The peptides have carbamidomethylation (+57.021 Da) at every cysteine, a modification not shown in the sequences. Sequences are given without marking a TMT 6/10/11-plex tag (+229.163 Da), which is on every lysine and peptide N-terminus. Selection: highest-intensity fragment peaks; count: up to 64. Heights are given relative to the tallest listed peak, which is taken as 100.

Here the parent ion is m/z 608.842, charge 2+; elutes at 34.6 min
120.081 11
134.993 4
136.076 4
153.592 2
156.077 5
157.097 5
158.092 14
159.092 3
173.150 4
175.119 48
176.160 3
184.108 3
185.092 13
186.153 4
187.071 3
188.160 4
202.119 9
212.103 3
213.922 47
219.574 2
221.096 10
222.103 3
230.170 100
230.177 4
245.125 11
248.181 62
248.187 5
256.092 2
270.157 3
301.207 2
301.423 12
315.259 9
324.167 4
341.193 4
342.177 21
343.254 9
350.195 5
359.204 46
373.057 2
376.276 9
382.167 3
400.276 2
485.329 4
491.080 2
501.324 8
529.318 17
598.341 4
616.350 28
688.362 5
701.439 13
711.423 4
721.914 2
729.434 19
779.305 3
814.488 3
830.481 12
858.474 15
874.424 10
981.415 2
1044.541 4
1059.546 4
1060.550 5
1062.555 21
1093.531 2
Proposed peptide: LGESLEPSR
ID confidence: 99%
PTMs: only the fixed ones
Molecular formula: C49[13C]4H90N13[15N]O18
Calculated mass: 1215.6662 Da
Explained intensity: 56%
Backbone bonds with an ion: 7 of 8
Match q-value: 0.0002
Organism: Mus musculus
Stretches of unproven order: P7-S8
Peaks accounted for:
120.081 11 none
134.993 4 none
136.076 4 none
153.592 2 none
156.077 5 none
157.097 5 none
158.092 14 y1-NH3+
159.092 3 none
173.150 4 none
175.119 48 y1+
176.160 3 none
184.108 3 none
185.092 13 none
186.153 4 none
187.071 3 none
188.160 4 none
202.119 9 none
212.103 3 none
213.922 47 none
219.574 2 none
221.096 10 none
222.103 3 none
230.170 100 whole tag
230.177 4 none
245.125 11 y2-NH3+
248.181 62 none
248.187 5 none
256.092 2 none
270.157 3 none
301.207 2 none
301.423 12 none
315.259 9 a1+
324.167 4 none
341.193 4 y3-H2O+
342.177 21 y3-NH3+
343.254 9 b1+
350.195 5 none
359.204 46 y3+
373.057 2 none
376.276 9 none
382.167 3 none
400.276 2 b2+
485.329 4 none
491.080 2 none
501.324 8 a3+
529.318 17 b3+
598.341 4 b4-H2O+
616.350 28 b4+
688.362 5 y6+
701.439 13 a5+
711.423 4 b5-H2O+
721.914 2 none
729.434 19 b5+
779.305 3 none
814.488 3 none
830.481 12 a6+
858.474 15 b6+
874.424 10 y8+
981.415 2 none
1044.541 4 none
1059.546 4 none
1060.550 5 none
1062.555 21 none
1093.531 2 none

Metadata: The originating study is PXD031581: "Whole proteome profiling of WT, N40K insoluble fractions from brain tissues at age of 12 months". Organism of origin: Mus musculus. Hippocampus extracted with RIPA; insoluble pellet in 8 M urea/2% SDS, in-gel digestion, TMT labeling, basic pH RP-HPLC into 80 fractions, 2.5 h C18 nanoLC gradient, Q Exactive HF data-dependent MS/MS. Recorded for this sample: run type: fraction series; material: hippocampus; time: 12 months of age; extract: RIPA-insoluble fraction (8 M urea, 2% SDS); tmt mix: wild type and N40K transgenic; fraction: 36. The protease here was trypsin. MS2 spectra: HCD, acquired on Q Exactive HF.